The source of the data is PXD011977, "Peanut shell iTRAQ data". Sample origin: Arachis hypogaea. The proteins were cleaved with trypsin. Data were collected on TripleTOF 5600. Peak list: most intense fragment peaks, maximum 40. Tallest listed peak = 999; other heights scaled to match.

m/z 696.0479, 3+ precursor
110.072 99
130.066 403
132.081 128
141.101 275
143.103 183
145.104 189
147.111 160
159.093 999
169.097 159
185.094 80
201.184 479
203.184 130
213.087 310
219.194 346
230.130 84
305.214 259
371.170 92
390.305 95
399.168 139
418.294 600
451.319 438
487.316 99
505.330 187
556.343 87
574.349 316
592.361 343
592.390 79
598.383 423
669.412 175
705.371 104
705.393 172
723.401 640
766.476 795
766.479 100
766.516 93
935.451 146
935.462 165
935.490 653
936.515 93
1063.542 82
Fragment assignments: 451.319 = y1 +K[+304.2054]; 598.383 = y2 +F; 669.412 = y3 +A; 766.476 = y4 +P; 418.294 = b1 +[+304.2054]-I; 505.330 = b2 +S; 592.361 = b3 +S; 723.401 = b4 +M; 935.490 = b6 +PD; 487.316 = b2-H2O; 574.349 = b3-H2O; 705.393 = b4-H2O; 390.305 = a1; 141.101 = internal-PA-CO; 169.097 = internal-PA; 185.094 = internal-PD-CO; 213.087 = internal-PD; 399.168 = internal-PDW; 159.093 = immonium W; 305.214 = cleaved tag
ID: [+304.2054]-ISSMPDWAQPAFK[+304.2054], 99%
Molecular formula: C82[13C]14H148N22[15N]2O25S
Error: +1.9 ppm
Explained intensity: 69%
Cleavages seen: 9 of 12
Measured neutral mass: 2085.122 Da
Residues whose order the peaks leave open: P5-D6, W7-Q9